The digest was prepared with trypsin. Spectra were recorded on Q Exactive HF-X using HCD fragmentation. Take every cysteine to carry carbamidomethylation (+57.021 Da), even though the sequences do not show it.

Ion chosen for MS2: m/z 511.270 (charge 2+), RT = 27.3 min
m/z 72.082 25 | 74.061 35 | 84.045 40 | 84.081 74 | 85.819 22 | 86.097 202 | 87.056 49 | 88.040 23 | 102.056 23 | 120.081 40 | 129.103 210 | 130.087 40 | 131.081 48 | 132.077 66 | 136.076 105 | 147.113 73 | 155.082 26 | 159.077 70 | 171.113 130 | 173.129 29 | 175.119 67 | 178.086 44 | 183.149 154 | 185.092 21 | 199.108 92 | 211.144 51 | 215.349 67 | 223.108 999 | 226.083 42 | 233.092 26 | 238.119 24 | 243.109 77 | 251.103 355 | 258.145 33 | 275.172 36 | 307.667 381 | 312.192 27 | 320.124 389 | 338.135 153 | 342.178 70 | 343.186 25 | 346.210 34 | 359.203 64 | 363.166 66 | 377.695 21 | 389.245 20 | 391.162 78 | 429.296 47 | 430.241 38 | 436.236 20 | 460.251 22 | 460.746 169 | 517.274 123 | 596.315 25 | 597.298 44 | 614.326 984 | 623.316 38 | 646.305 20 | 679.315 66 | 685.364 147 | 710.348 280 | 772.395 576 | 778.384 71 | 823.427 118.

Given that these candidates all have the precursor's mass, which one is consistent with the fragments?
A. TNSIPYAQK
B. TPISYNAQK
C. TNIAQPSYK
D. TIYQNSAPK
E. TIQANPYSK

Answer: B

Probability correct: 0.99
Fragment annotation: [(74.061, "a1"), (84.045, "immonium Q-NH3"), (84.081, "immonium K-NH3"), (86.097, "immonium L/I"), (87.056, "immonium N"), (129.103, "y1-H2O"), (130.087, "y1-NH3"), (136.076, "immonium Y"), (147.113, "y1"), (171.113, "a2"), (199.108, "b2"), (258.145, "y2-NH3"), (275.172, "y2"), (312.192, "b3"), (346.210, "y3"), (460.251, "y4"), (460.746, "y8^2"), (623.316, "y5"), (710.348, "y6"), (823.427, "y7")]